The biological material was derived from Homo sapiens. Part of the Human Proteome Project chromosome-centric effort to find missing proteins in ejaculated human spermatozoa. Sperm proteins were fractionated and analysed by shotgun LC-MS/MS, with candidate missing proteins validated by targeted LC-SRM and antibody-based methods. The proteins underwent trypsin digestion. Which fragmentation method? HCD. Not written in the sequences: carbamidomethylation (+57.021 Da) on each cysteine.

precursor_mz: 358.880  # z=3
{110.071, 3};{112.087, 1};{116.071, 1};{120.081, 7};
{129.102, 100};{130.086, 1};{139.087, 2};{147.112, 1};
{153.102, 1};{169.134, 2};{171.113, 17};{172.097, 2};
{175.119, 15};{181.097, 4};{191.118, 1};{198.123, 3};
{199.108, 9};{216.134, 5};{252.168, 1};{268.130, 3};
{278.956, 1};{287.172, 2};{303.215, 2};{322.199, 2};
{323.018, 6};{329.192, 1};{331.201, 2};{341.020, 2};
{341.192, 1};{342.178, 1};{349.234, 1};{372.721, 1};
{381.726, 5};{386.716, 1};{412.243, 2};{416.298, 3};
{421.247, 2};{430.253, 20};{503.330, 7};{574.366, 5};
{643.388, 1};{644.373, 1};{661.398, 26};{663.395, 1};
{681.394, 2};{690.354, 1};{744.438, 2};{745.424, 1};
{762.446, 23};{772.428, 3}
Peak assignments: 175.119 y1 +R, 303.215 y2 +K, 416.298 y3 +L, 503.330 y4 +S, 252.168 y4²⁺, 574.366 y5 +A, 661.398 y6 +S, 331.201 y6²⁺, 762.446 y7 +T, 381.726 y7²⁺, 430.253 y8²⁺ +P, 287.172 y8³⁺, 216.134 b2 +SK, 386.716 b8²⁺, 643.388 y6-H2O, 644.373 y6-NH3, 322.199 y6-H2O²⁺, 744.438 y7-H2O, 745.424 y7-NH3, 372.721 y7-H2O²⁺, 421.247 y8-H2O²⁺, 198.123 b2-H2O, 199.108 b2-NH3, 112.087 R-NH3 immonium
Putative peptide: SKPTSASLKR
ID confidence: confident, 99%
Formula: C45H83N15O15 | Backbone bonds with an ion: 8 of 9 | Protein: Golgi-associated RAB2 interactor protein 5B (GARIN5B, Q8N5Q1) | Residues: 800-809 | Precursor neutral mass: 1073.618 Da